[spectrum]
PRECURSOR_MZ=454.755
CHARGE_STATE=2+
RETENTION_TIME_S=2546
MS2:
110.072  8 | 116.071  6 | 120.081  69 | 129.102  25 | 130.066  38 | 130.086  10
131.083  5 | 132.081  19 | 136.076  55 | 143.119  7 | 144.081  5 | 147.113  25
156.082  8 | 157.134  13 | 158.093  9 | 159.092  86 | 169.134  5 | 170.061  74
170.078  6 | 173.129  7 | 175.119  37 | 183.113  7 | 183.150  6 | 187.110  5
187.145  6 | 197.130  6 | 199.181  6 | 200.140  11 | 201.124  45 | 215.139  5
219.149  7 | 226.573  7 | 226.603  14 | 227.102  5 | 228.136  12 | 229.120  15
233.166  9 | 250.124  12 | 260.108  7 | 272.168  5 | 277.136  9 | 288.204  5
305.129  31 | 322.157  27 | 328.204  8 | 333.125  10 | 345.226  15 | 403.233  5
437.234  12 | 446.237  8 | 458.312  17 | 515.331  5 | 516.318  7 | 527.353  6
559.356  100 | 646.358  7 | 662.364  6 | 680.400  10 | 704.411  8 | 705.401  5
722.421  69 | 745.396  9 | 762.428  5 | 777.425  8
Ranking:
  WYTIGLR - 99%
Mods: none
Formula: C44H65N11O10
Calculated monoisotopic mass: 907.4916 Da
Intensity explained: 42%
Cleavages seen: 6 of 6
Observed mass: 907.495 Da
Termini: one end was not made by the enzyme
Ion assignments: immonium Y at 136.076, y1-NH3 at 158.093, immonium W at 159.092, y1 at 175.119, TI-CO internal at 187.145, TI-H2O internal at 197.130, TI internal at 215.139, y2 at 288.204, a2 at 322.157, y3 at 345.226, precursor-NH3²⁺ at 446.237, y4 at 458.312, y5 at 559.356, y6-H2O at 704.411, y6-NH3 at 705.401, y6 at 722.421

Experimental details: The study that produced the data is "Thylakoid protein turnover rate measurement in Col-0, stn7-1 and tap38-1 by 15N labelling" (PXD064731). Sampled organism(s): Arabidopsis thaliana. Sample conditions: strain: Col-0; genotype: wild type; treatment: 15N metabolic labelling. The protease here was trypsin. Fragment spectra were generated by HCD and measured on Orbitrap Exploris 240.